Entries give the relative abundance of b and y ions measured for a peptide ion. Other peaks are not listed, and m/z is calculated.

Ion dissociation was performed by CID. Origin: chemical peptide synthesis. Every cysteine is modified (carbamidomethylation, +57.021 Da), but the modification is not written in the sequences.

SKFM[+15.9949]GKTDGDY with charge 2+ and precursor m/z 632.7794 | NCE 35
[
1083.478  3 = b10
1049.424  46 = y9
968.451  4 = b9
911.429  14 = b8
902.356  18 = y8
796.402  3 = b7
755.321  22 = y7
698.299  3 = y6
695.354  11 = b6
589.263  10 = y10 2+
570.204  6 = y5
567.260  3 = b5
542.242  100 = b10 2+
525.216  6 = y9 2+
510.238  31 = b4
484.729  3 = b9 2+
469.157  2 = y4
456.218  10 = b8 2+
398.705  1 = b7 2+
363.203  12 = b3
354.130  3 = y3
348.181  1 = b6 2+
297.108  3 = y2
284.133  1 = b5 2+
216.134  17 = b2
182.081  2 = y1
]

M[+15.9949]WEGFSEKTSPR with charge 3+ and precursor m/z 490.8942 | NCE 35
[
1008.511  1 = y9
883.329  2 = b7
804.421  1 = y7
754.286  3 = b6
717.389  2 = y6
667.254  9 = b5
662.320  24 = y11 2+
600.255  1 = b10 2+
588.346  5 = y5
569.280  100 = y10 2+
520.186  2 = b4
506.216  3 = b8 2+
504.759  54 = y9 2+
476.248  7 = y8 2+
463.165  44 = b3
460.251  10 = y4
402.714  7 = y7 2+
359.204  8 = y3
359.198  8 = y6 2+
334.122  12 = b2
294.677  3 = y5 2+
272.172  4 = y2
230.629  1 = y4 2+
180.106  1 = y3 2+
175.119  4 = y1
]

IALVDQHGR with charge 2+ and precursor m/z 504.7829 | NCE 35
[
895.474  4 = y8
834.447  2 = b8
824.437  25 = y7
777.425  5 = b7
711.353  45 = y6
640.366  2 = b6
612.285  69 = y5
512.308  2 = b5
497.258  24 = y4
448.241  47 = y8 2+
417.727  1 = b8 2+
412.722  100 = y7 2+
397.281  5 = b4
369.199  20 = y3
356.180  13 = y6 2+
306.646  4 = y5 2+
298.213  21 = b3
249.133  1 = y4 2+
232.140  7 = y2
185.128  20 = b2
175.119  1 = y1
]

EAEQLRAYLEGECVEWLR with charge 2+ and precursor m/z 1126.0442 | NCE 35
[
1963.885  2 = b16
1777.806  26 = b15
1680.816  2 = y13
1648.764  12 = b14
1549.695  8 = b13
1524.715  23 = y12
1453.678  12 = y11
1389.664  18 = b12
1290.615  19 = y10
1260.622  7 = b11
1203.600  51 = b10
1177.531  34 = y9
1074.558  24 = b9
1048.488  100 = y8
1038.988  15 = b17 2+
1026.004  13 = y16 2+
991.467  20 = y7
982.446  10 = b16 2+
897.454  27 = y14 2+
889.407  9 = b15 2+
862.424  49 = y6
798.410  11 = b7
775.351  2 = b13 2+
762.861  7 = y12 2+
727.373  16 = b6
727.343  16 = y11 2+
702.393  1 = y5
695.336  10 = b12 2+
630.815  3 = b11 2+
603.325  11 = y4
602.304  3 = b10 2+
589.269  7 = y9 2+
571.272  7 = b5
537.783  2 = b9 2+
474.282  37 = y3
458.188  11 = b4
]

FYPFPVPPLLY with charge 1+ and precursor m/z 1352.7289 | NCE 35
[
1205.661  4 = y10
1171.655  83 = b10
1058.571  22 = b9
1042.597  100 = y9
945.544  6 = y8
945.487  6 = b8
848.434  4 = b7
798.476  55 = y7
751.381  18 = b6
701.423  1 = y6
652.313  2 = b5
]

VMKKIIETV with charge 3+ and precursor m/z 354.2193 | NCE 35
[
961.575  1 = y8
842.517  1 = b7
830.535  1 = y7
713.474  16 = b6
702.440  1 = y6
600.390  1 = b5
574.345  1 = y5
487.306  1 = b4
481.291  12 = y8 2+
472.286  100 = b8 2+
461.261  1 = y4
421.762  7 = b7 2+
415.771  3 = y7 2+
359.211  1 = b3
357.241  1 = b6 2+
348.177  4 = y3
300.699  1 = b5 2+
244.157  1 = b4 2+
231.116  9 = b2
219.134  2 = y2
180.109  1 = b3 2+
118.086  8 = y1
]

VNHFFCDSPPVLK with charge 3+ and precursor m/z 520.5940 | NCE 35
[
1007.404  9 = b8
920.372  7 = b7
915.460  3 = y8
805.345  8 = b6
755.430  68 = y7
730.853  8 = y12 2+
707.335  22 = b12 2+
673.832  1 = y11 2+
650.793  13 = b11 2+
645.314  27 = b5
640.403  45 = y6
605.302  7 = y10 2+
601.258  2 = b10 2+
553.371  100 = y5
552.732  3 = b9 2+
531.768  3 = y9 2+
504.206  69 = b8 2+
498.246  13 = b4
460.690  66 = b7 2+
458.234  24 = y8 2+
456.318  25 = y4
403.176  36 = b6 2+
378.219  3 = y7 2+
359.265  2 = y3
351.178  5 = b3
323.161  7 = b5 2+
320.705  8 = y6 2+
277.189  18 = y5 2+
260.197  9 = y2
214.119  1 = b2
176.092  1 = b3 2+
147.113  1 = y1
]

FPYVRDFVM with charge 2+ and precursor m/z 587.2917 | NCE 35
[
1026.508  8 = y8
1024.525  40 = b8
929.455  47 = y7
925.457  20 = b7
778.388  12 = b6
766.392  17 = y6
667.323  15 = y5
663.361  10 = b5
513.758  100 = y8 2+
512.766  69 = b8 2+
511.222  1 = y4
507.260  5 = b4
465.231  7 = y7 2+
463.232  15 = b7 2+
408.192  7 = b3
396.195  1 = y3
389.698  8 = b6 2+
334.165  1 = y5 2+
332.184  1 = b5 2+
249.127  7 = y2
245.128  10 = b2
]

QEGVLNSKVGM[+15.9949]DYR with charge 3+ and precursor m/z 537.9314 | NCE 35
[
955.521  1 = b9
884.429  1 = y7
856.452  1 = b8
756.334  7 = y6
742.364  3 = y13 2+
728.357  1 = b7
719.338  1 = b13 2+
677.843  24 = y12 2+
657.266  11 = y5
649.332  2 = y11 2+
641.325  1 = b6
637.806  18 = b12 2+
600.245  100 = y4
599.798  100 = y10 2+
580.292  1 = b11 2+
543.256  7 = y9 2+
527.282  4 = b5
506.775  1 = b10 2+
486.234  15 = y8 2+
478.264  1 = b9 2+
453.209  2 = y3
442.718  2 = y7 2+
428.730  2 = b8 2+
414.198  1 = b4
378.671  5 = y6 2+
338.182  41 = y2
329.137  2 = y5 2+
315.130  1 = b3
300.626  1 = y4 2+
258.108  3 = b2
227.108  1 = y3 2+
175.119  1 = y1
]

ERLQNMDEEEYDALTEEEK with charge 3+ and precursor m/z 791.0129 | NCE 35
[
1599.654  1 = y13
1552.622  1 = b12
1437.595  1 = b11
1274.532  12 = b10
1226.542  14 = y10
1145.489  13 = b9
1121.494  1 = y18 2+
1097.500  46 = y9
1048.442  11 = b17 2+
1043.444  4 = y17 2+
1016.447  9 = b8
986.902  1 = y16 2+
934.436  65 = y8
922.873  2 = y15 2+
919.399  58 = b15 2+
887.404  6 = b7
868.875  91 = b14 2+
865.851  3 = y14 2+
819.409  42 = y7
812.333  43 = b13 2+
800.331  1 = y13 2+
776.815  39 = b12 2+
772.377  25 = b6
748.372  61 = y6
742.817  7 = y12 2+
719.301  55 = b11 2+
678.296  5 = y11 2+
641.337  5 = b5
637.770  45 = b10 2+
635.288  100 = y5
613.775  4 = y10 2+
573.248  9 = b9 2+
549.253  11 = y9 2+
534.241  40 = y4
527.294  9 = b4
467.722  3 = y8 2+
444.206  3 = b7 2+
410.208  1 = y7 2+
405.198  14 = y3
399.235  2 = b3
386.692  2 = b6 2+
286.151  3 = b2
276.155  6 = y2
264.150  1 = b4 2+
]

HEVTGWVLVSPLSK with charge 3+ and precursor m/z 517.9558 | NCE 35
[
1108.579  1 = b10
1021.547  1 = b9
922.478  5 = b8
842.535  1 = y8
809.394  3 = b7
743.466  4 = y7
710.326  2 = b6
703.377  2 = b13 2+
643.379  1 = y12 2+
630.382  5 = y6
603.319  2 = b11 2+
593.845  1 = y11 2+
554.793  100 = b10 2+
543.321  1 = y10 2+
531.314  12 = y5
524.246  1 = b5
514.811  1 = y9 2+
511.277  3 = b9 2+
467.225  1 = b4
461.743  19 = b8 2+
444.282  34 = y4
421.771  1 = y8 2+
405.201  5 = b7 2+
372.237  2 = y7 2+
366.177  1 = b3
355.666  2 = b6 2+
347.229  1 = y3
315.695  1 = y6 2+
267.109  1 = b2
266.160  1 = y5 2+
234.145  1 = y2
234.116  1 = b4 2+
222.644  1 = y4 2+
174.118  1 = y3 2+
147.113  1 = y1
]

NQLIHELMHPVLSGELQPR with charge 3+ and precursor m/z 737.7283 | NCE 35
[
1476.799  1 = y13
1363.715  1 = y12
1312.683  1 = b11
1232.675  4 = y11
1213.615  1 = b10
1116.562  34 = b9
1095.616  45 = y10
1019.033  3 = b18 2+
998.563  11 = y9
979.503  27 = b8
906.477  8 = b16 2+
899.495  52 = y8
871.954  100 = y15 2+
849.935  9 = b15 2+
848.462  11 = b7
786.410  40 = y7
756.903  4 = b13 2+
713.387  35 = b12 2+
699.378  34 = y6
682.361  6 = y12 2+
616.841  8 = y11 2+
607.311  17 = b10 2+
606.336  15 = b5
558.785  42 = b9 2+
548.311  49 = y10 2+
513.314  11 = y4
499.785  1 = y9 2+
490.255  1 = b8 2+
469.277  11 = b4
450.251  1 = y8 2+
400.230  2 = y3
393.709  1 = y7 2+
368.193  1 = b6 2+
356.193  19 = b3
350.193  1 = y6 2+
272.172  7 = y2
243.109  9 = b2
]

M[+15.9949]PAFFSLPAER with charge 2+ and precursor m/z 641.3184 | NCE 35
[
1134.594  4 = y10
1107.518  7 = b10
1037.542  36 = y9
978.475  2 = b9
966.504  100 = y8
907.438  1 = b8
819.436  93 = y7
810.385  19 = b7
697.301  9 = b6
672.367  72 = y6
610.269  70 = b5
585.336  29 = y5
567.801  8 = y10 2+
519.274  4 = y9 2+
483.756  1 = y8 2+
472.251  90 = y4
463.201  33 = b4
410.222  2 = y7 2+
375.199  3 = y3
316.133  27 = b3
304.162  6 = y2
245.095  23 = b2
]

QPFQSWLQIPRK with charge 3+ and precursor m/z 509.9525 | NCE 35
[
1155.663  1 = y9
1027.605  1 = y8
1015.500  1 = b8
940.573  1 = y7
887.441  1 = b7
774.357  1 = b6
754.493  8 = y6
700.396  2 = y11 2+
691.372  6 = b11 2+
651.870  100 = y10 2+
641.409  25 = y5
588.278  1 = b5
578.335  59 = y9 2+
514.306  67 = y8 2+
513.351  9 = y4
501.246  8 = b4
470.790  24 = y7 2+
400.267  28 = y3
377.750  30 = y6 2+
373.187  5 = b3
321.208  12 = y5 2+
303.214  1 = y2
257.179  7 = y4 2+
226.119  1 = b2
200.637  5 = y3 2+
147.113  1 = y1
]